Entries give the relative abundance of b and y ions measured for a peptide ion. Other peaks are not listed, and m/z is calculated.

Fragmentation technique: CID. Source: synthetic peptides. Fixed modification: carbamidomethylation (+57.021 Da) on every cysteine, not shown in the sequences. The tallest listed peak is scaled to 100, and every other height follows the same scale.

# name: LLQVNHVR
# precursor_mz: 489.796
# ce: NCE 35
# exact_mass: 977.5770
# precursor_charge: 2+
# ProductMz|relative abundance [%]|Ion
175.119|9|y1
227.175|20|b2
263.148|1|y4(2+)
274.187|15|y2
312.682|1|y5(2+)
353.206|1|b6(2+)
355.234|29|b3
376.712|70|y6(2+)
402.740|1|b7(2+)
411.246|17|y3
433.254|69|y7(2+)
454.302|7|b4
525.289|62|y4
568.345|3|b5
624.358|87|y5
705.404|11|b6
752.416|100|y6
804.473|14|b7
865.500|3|y7

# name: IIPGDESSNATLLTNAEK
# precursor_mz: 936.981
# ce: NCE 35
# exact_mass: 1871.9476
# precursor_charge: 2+
# ProductMz|relative abundance [%]|Ion
276.155|1|y2
347.193|1|y3
381.250|1|b4
461.235|1|y4
496.277|1|b5
562.283|2|y5
581.309|1|y11(2+)
625.319|1|b6
675.367|2|y6
689.346|1|y13(2+)
712.351|1|b7
746.860|1|y14(2+)
788.451|1|y7
799.383|1|b8
823.897|100|y16(2+)
889.499|1|y8
913.426|1|b9
960.536|1|y9
984.463|1|b10
1074.579|1|y10
1085.511|1|b11
1161.611|1|y11
1198.595|1|b12
1248.643|1|y12
1311.679|1|b13
1377.686|1|y13
1412.727|1|b14
1492.713|1|y14
1526.770|1|b15
1549.734|1|y15
1597.807|1|b16
1646.787|1|y16
1726.849|1|b17

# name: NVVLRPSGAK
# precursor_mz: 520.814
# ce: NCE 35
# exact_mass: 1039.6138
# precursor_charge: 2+
# ProductMz|relative abundance [%]|Ion
147.113|1|y1
214.119|22|b2
218.150|1|y2
230.132|1|y5(2+)
275.171|3|y3
308.182|1|y6(2+)
313.187|21|b3
340.216|1|b6(2+)
362.203|3|y4
364.724|3|y7(2+)
414.259|68|y8(2+)
426.271|4|b4
447.761|5|b9(2+)
459.256|25|y5
463.793|27|y9(2+)
582.372|19|b5
615.357|20|y6
679.425|2|b6
728.441|61|y7
766.457|3|b7
823.478|5|b8
827.510|100|y8
894.516|30|b9
926.578|2|y9

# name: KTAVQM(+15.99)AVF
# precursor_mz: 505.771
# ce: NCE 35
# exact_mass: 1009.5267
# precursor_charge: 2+
# ProductMz|relative abundance [%]|Ion
166.086|30|y1
200.631|1|b4(2+)
230.150|1|b2
265.155|7|y2
301.187|1|b3
336.192|1|y3
338.178|2|b6(2+)
373.697|19|b7(2+)
400.255|19|b4
423.231|100|b8(2+)
483.227|7|y4
528.314|5|b5
611.286|9|y5
675.349|4|b6
710.354|1|y6
746.387|23|b7
781.391|4|y7
845.455|96|b8
882.439|1|y8

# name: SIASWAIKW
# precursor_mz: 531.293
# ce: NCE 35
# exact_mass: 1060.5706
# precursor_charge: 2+
# ProductMz|relative abundance [%]|Ion
201.123|12|b2
205.097|45|y1
272.160|5|b3
333.192|50|y2
359.193|2|b4
429.248|9|b8(2+)
431.235|4|y7(2+)
446.276|6|y3
517.313|12|y4
545.272|2|b5
616.309|8|b6
703.393|5|y5
729.393|44|b7
790.425|10|y6
857.488|100|b8
861.462|35|y7
974.546|1|y8

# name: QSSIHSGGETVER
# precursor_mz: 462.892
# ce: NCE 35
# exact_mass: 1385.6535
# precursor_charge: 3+
# ProductMz|relative abundance [%]|Ion
175.119|12|y1
202.119|12|y3(2+)
216.098|9|b2
252.642|41|y4(2+)
277.140|10|b5(2+)
303.130|5|b3
304.162|87|y2
317.164|5|y5(2+)
320.656|3|b6(2+)
345.674|1|y6(2+)
349.167|5|b7(2+)
374.185|1|y7(2+)
377.678|1|b8(2+)
403.230|77|y3
416.214|3|b4
417.701|39|y8(2+)
442.199|10|b9(2+)
486.231|46|y9(2+)
504.278|100|y4
542.773|13|y10(2+)
553.273|10|b5
586.289|85|y11(2+)
606.778|5|b12(2+)
629.805|32|y12(2+)
633.320|5|y5
690.342|11|y6
747.363|10|y7
754.348|1|b8
834.395|26|y8
883.390|1|b9